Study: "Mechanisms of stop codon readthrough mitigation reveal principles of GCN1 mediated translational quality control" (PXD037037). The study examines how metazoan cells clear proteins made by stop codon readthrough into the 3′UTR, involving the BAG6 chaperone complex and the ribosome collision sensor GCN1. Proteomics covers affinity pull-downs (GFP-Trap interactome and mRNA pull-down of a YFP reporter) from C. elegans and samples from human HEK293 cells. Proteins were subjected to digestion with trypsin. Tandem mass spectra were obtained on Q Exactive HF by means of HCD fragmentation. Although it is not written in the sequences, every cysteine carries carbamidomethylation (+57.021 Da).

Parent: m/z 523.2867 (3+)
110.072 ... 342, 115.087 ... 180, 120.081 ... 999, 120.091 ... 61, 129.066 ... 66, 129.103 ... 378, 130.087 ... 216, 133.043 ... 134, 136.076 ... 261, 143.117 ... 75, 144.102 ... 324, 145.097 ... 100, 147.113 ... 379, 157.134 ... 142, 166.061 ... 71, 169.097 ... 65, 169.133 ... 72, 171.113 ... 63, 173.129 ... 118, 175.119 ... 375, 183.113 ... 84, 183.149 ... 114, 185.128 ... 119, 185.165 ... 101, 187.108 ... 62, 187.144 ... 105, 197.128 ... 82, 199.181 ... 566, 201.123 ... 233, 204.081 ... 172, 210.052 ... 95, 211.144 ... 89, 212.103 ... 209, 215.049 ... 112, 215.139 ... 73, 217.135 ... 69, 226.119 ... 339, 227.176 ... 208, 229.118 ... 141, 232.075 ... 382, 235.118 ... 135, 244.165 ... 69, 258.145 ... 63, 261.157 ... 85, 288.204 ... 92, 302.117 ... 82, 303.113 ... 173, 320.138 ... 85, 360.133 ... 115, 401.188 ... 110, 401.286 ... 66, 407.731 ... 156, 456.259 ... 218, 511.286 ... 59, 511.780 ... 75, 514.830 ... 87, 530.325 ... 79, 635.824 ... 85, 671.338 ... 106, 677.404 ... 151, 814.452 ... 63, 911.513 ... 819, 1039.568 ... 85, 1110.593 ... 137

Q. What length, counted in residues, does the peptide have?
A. Length: 13 residues.

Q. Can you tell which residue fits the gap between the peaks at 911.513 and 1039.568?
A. Delta = 128.055; match: glutamine (Q) (residue mass 128.059).

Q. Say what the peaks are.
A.
m/z 175.12: y1
m/z 288.20: y2
m/z 401.29: y3
m/z 530.33: y4
m/z 677.40: y5
m/z 814.45: y6
m/z 407.73: y6++
m/z 911.51: y7
m/z 456.26: y7++
m/z 1039.57: y8
m/z 1110.59: y9
m/z 635.82: y10++
m/z 671.34: y11++
m/z 227.18: b2
m/z 511.29: y8-H2O++
m/z 511.78: y8-NH3++
m/z 199.18: a2
m/z 157.13: internal LA-CO
m/z 185.13: internal LA
m/z 204.08: internal AC-CO
m/z 226.12: internal QP
m/z 232.08: internal AC
m/z 235.12: internal PH
m/z 303.11: internal ACA
m/z 360.13: internal CAQ
m/z 110.07: imm. H
m/z 120.08: imm. F
m/z 133.04: imm. C(cam)

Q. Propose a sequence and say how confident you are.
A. ILACAQPHFELIR (firm, 99%)

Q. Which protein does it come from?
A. DUF19 domain-containing protein (CELE_F55B11.2, O17891, Caenorhabditis elegans), residues 42 to 54.

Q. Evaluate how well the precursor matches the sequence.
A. Compared with the calculated m/z (523.2853), the error amounts to +2.7 ppm.

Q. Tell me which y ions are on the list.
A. y1, y2, y3, y4, y5, y6, y7, y8, y9, y10 and y11.

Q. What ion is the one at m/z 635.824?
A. m/z 635.824 = y10++; the last 10 residues (CAQPHFELIR), charge 2+.